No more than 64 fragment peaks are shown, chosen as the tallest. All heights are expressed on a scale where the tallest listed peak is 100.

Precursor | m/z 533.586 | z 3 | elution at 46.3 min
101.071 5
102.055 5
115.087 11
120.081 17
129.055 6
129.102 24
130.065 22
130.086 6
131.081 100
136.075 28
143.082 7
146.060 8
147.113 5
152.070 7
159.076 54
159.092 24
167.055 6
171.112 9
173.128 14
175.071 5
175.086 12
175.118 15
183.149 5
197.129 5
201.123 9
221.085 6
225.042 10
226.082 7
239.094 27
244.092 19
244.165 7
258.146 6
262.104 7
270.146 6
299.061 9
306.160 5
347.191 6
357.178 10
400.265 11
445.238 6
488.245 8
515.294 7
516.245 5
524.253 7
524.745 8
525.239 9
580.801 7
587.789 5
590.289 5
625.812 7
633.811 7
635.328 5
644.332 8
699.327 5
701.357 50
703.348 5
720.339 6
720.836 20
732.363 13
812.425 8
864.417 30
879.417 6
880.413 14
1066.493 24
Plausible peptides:
  SASSSIW(ox)YGEDRPK	fair
Annotation:
101.071 5 ?
102.055 5 Imm-E
115.087 11 ?
120.081 17 ?
129.055 6 ?
129.102 24 y1-H2O+
130.065 22 ?
130.086 6 y1-NH3+
131.081 100 a2+
136.075 28 Imm-Y
143.082 7 ?
146.060 8 ?
147.113 5 y1+
152.070 7 ?
159.076 54 b2+
159.092 24 Imm-W
167.055 6 ?
171.112 9 ?
173.128 14 int(SI-CO)
175.071 5 int(SS)
175.086 12 ?
175.118 15 ?
183.149 5 ?
197.129 5 ?
201.123 9 int(SI)
221.085 6 ?
225.042 10 ?
226.082 7 ?
239.094 27 ?
244.092 19 int(SSS-H2O)
244.165 7 y2+
258.146 6 y4++
262.104 7 int(SSS)
270.146 6 ?
299.061 9 ?
306.160 5 ?
347.191 6 ?
357.178 10 ?
400.265 11 y3+
445.238 6 ?
488.245 8 ?
515.294 7 y4+
516.245 5 ?
524.253 7 ?
524.745 8 y8-H2O++
525.239 9 y8-NH3++
580.801 7 ?
587.789 5 ?
590.289 5 y9++
625.812 7 ?
633.811 7 y10++
635.328 5 ?
644.332 8 y5+
699.327 5 ?
701.357 50 y6+
703.348 5 ?
720.339 6 ?
720.836 20 y12++
732.363 13 ?
812.425 8 ?
864.417 30 y7+
879.417 6 ?
880.413 14 ?
1066.493 24 y8+

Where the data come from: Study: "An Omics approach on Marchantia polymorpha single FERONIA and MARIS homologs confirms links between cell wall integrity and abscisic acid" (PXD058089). Sampled organism(s): Marchantia polymorpha. Peptides were produced with trypsin as the protease. Mass spectrometer: Q Exactive Plus. Fragmentation method: HCD.